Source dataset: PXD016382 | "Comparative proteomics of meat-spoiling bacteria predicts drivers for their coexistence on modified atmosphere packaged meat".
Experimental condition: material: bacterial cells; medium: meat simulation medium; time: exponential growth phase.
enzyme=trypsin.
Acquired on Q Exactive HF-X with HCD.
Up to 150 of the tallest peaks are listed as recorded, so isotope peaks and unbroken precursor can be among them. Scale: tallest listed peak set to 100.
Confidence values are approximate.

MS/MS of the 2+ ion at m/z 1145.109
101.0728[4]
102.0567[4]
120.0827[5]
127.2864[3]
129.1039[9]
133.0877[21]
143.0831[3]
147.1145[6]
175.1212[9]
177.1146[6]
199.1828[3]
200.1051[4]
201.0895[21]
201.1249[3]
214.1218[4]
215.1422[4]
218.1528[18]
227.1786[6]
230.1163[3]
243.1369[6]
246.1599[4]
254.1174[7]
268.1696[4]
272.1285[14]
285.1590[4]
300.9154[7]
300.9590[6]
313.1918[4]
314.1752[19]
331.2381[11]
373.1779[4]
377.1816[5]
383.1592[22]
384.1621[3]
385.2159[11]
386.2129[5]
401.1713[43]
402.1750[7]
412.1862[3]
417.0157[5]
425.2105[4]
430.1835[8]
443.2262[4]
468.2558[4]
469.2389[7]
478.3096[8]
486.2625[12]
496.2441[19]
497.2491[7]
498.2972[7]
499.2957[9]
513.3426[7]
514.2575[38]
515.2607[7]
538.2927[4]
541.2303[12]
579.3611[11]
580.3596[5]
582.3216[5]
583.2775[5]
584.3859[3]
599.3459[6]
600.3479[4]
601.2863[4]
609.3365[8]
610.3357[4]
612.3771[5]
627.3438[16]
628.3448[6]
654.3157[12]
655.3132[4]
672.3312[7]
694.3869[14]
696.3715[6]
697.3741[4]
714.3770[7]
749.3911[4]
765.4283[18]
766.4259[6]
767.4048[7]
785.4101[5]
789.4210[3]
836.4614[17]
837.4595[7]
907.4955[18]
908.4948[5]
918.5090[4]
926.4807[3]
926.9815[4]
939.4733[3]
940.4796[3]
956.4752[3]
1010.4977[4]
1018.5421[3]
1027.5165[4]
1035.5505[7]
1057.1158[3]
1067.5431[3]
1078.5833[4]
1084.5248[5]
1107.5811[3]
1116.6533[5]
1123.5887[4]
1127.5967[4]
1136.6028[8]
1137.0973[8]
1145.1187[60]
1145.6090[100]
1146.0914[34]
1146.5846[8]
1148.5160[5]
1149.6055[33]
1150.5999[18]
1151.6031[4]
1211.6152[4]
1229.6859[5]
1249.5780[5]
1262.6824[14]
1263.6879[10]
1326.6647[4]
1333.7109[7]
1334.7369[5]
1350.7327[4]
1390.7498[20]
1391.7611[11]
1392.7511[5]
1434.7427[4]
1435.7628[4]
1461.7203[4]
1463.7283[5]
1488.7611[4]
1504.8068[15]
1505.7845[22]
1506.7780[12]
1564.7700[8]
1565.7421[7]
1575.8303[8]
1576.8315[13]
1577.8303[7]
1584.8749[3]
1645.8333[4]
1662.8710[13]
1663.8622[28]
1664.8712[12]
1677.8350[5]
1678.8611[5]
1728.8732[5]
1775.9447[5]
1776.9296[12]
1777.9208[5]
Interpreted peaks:
147.1145  y1+
218.1528  y2+
331.2381  y3+
478.3096  y4+
579.3611  y5+
694.3869  y6+
765.4283  y7+
836.4614  y8+
907.4955  y9+
1035.5505  y10+
1149.6055  y11+
1262.6824  y12+
1390.7498  y14+
1504.8068  y15+
1575.8303  y16+
1662.8710  y17+
1775.9447  y18+
201.0895  b2+
272.1285  b3+
401.1713  b4+
514.2575  b5+
627.3438  b6+
714.3770  b7+
785.4101  b8+
956.4752  b10+
1027.5165  b11+
129.1039  y1-H2O+
201.1249  y2-NH3+
1018.5421  y10-NH3+
1645.8333  y17-NH3+
254.1174  b3-H2O+
383.1592  b4-H2O+
496.2441  b5-H2O+
609.3365  b6-H2O+
696.3715  b7-H2O+
767.4048  b8-H2O+
1010.4977  b11-NH3+
1123.5887  b12-NH3+
102.0567  a1+
373.1779  a4+
486.2625  a5+
599.3459  a6+
1136.6028  prec-NH3++
143.0831  AA internal
199.1828  IL-CO internal
200.1051  QA internal
214.1218  AAA internal
215.1422  EI-CO internal
227.1786  IL internal
243.1369  EI internal
314.1752  AEI internal
385.2159  AAEI internal
101.0728  Imm-Q
120.0827  Imm-F
384.1621  b4-H2O+ M+1
402.1750  b4+ M+1
497.2491  b5-H2O+ M+1
515.2607  b5+ M+1
580.3596  y5+ M+1
600.3479  a6+ M+1
610.3357  b6-H2O+ M+1
628.3448  b6+ M+1
697.3741  b7-H2O+ M+1
766.4259  y7+ M+1
837.4595  y8+ M+1
908.4948  y9+ M+1
1137.0973  prec-NH3++ M+1
1150.5999  y11+ M+1
1151.6031  y11+ M+2
1263.6879  y12+ M+1
1391.7611  y14+ M+1
1576.8315  y16+ M+1
1577.8303  y16+ M+2
Peptide: EAAEILSANGAINQAAADTFIAK (secure)
Theoretical neutral mass: 2288.1648 Da; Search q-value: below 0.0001; Protein's organism: Leuconostoc gasicomitatum; Stretches of unproven order: E1-A2